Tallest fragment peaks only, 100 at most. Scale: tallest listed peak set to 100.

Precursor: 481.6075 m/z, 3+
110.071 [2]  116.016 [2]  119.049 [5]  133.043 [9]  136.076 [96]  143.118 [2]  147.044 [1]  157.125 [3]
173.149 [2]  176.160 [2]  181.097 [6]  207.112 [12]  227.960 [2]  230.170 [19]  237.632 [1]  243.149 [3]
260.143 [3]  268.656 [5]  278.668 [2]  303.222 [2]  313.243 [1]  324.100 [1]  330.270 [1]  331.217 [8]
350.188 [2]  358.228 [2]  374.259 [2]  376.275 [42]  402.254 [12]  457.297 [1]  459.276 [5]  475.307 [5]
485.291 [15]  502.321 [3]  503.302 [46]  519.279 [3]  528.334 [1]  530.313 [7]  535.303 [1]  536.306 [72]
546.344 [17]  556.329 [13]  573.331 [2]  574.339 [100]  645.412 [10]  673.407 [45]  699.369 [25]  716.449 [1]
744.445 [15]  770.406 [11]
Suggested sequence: [TMT6plex]-TATAVAYC[Carbamidomethyl]K[TMT6plex], probability 99%
Modified residues: a TMT 6/10/11-plex tag on the N-terminus, carbamidomethylation on C8 and a TMT 6/10/11-plex tag on K9
Precursor error: +0.1 ppm
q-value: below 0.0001
Source protein: Small ribosomal subunit protein uS9 (RpS16, Q9W237)
Position in protein: 20-28
Neutral mass: 1441.801 Da
Peak assignments:
  376.275 y1
  536.306 y2
  268.656 y2++
  699.369 y3
  350.188 y3++
  770.406 y4
  331.217 b1
  402.254 b2
  503.302 b3
  574.339 b4
  673.407 b5
  744.445 b6
  519.279 y2-NH3
  260.143 y2-NH3++
  485.291 b3-H2O
  556.329 b4-H2O
  303.222 a1
  374.259 a2
  475.307 a3
  546.344 a4
  645.412 a5
  716.449 a6
  324.100 int. YC[Carbamidomethyl]
  133.043 Imm-C(cam)
  136.076 Imm-Y
  230.170 whole tag

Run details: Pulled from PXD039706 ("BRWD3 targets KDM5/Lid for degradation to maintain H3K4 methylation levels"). Organism of origin: Drosophila melanogaster. Sample conditions: material: embryos; time: 18-24 h after egg laying; extract: anti-HA immunoprecipitation; mixed conditions: BRWD3-HA IP and Oregon-R control IP, 3 replicates each. Proteins were digested with trypsin. Instrument: Orbitrap Fusion (fragmentation by HCD).